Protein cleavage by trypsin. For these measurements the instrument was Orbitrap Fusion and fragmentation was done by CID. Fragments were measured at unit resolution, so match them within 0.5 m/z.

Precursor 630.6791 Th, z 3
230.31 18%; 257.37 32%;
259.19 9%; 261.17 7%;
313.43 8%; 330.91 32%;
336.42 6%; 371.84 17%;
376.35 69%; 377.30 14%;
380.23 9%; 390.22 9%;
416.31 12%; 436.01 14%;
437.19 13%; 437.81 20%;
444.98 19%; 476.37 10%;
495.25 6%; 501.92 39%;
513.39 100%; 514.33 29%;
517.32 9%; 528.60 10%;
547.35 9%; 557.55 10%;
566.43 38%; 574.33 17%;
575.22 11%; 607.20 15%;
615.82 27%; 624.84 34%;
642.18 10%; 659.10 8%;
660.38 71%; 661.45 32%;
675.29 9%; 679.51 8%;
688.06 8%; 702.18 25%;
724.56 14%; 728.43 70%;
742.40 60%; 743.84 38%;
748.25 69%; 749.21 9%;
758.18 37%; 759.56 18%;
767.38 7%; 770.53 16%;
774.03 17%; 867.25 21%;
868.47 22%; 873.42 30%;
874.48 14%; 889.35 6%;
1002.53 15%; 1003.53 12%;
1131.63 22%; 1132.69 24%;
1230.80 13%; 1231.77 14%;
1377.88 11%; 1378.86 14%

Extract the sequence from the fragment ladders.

In neutral form, the 3+ precursor at m/z 630.6791 has a mass of 1889.015 Da.

Reading the y ions from the C-terminus, with water plus a proton (19.018) as the start:
y1 376.35: +357.33 = K(+229.16)
y2 513.39: +137.04 = H
y3 660.38: +146.99 = F
y4 759.56: +99.18 = V
Beyond the last y ion, up to the whole peptide (MH+): 1130.46 = a stretch of undetermined residues

Start at 1.007 (a proton) and follow the b series from the N-terminus:
b? 416.31: +415.30 = a gap, perhaps W, or A + D, or E + G, or S + V, after taking off the terminal +229.16
b? 517.32: +101.01 = T
b? 574.33: +57.01 = G
b? 742.40: +168.07 = a gap, perhaps A + P
b? 873.42: +131.02 = M
b? 1002.53: +129.11 = E
b? 1131.63: +129.10 = E
b? 1230.80: +99.17 = V
b? 1377.88: +147.08 = F
Subtracting water and the last b ion from MH+: 494.13 = a gap, perhaps H + K(+229.16)

So far the sequence reads [415.30]TG[168.07]MEEVFHK[TMT6plex], with masses in place of the unread parts.

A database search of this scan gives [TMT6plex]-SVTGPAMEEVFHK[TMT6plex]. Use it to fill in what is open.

415.30 Da is [TMT6plex]-SV, whose residues add up to 415.263.
168.07 Da is PA, whose residues add up to 168.090.
Its calculated mass is 1889.012 Da, and the precursor gives 1889.015.

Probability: 99%
Ion assignments: 257.37 -> y2²⁺, 259.19 -> b3²⁺, 330.91 -> y3²⁺, 336.42 -> b5²⁺, 371.84 -> b6²⁺, 376.35 -> y1, 377.30 -> y1 M+1, 380.23 -> y4²⁺, 416.31 -> b2, 444.98 -> y5²⁺, 495.25 -> y2-H2O, 501.92 -> b8²⁺, 513.39 -> y2, 514.33 -> y2 M+1, 517.32 -> b3, 557.55 -> b9-H2O²⁺, 566.43 -> b9²⁺, 574.33 -> b4, 615.82 -> b10²⁺, 624.84 -> parent-H2O³⁺, 659.10 -> y9²⁺, 660.38 -> y3, 661.45 -> y3 M+1, 742.40 -> b6, 758.18 -> b12²⁺, 759.56 -> y4, 873.42 -> b7, 874.48 -> b7 M+1, 1002.53 -> b8, 1003.53 -> b8 M+1, 1131.63 -> b9, 1230.80 -> b10, 1377.88 -> b11